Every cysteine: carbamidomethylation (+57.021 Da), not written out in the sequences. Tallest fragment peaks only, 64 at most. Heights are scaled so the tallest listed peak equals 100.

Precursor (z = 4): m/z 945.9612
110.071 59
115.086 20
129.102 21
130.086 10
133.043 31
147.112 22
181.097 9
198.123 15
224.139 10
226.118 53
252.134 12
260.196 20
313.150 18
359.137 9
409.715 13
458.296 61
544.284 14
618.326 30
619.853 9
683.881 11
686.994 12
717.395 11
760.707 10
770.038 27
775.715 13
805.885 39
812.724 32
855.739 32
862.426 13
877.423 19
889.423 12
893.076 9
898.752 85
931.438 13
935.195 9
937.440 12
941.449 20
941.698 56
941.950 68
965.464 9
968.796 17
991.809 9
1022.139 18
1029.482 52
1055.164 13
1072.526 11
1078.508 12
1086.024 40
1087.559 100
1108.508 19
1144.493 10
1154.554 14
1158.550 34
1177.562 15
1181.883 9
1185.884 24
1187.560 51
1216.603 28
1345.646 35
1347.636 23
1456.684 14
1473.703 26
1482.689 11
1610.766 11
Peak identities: no assignments
Best hit: no reliable match
Measured neutral mass: 3779.816 Da

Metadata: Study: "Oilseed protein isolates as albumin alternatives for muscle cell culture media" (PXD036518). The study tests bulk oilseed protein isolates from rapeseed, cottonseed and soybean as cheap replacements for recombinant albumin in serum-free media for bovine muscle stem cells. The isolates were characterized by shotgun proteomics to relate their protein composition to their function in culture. Sample details: organism: Brassica napus; material: rapeseed protein isolate; extract: alkaline extraction, acid precipitation, soluble at pH 7.2, ultrafiltration 3 kDa. Proteolytic enzyme: trypsin. Which instrument and fragmentation? Orbitrap Exploris 480 and HCD.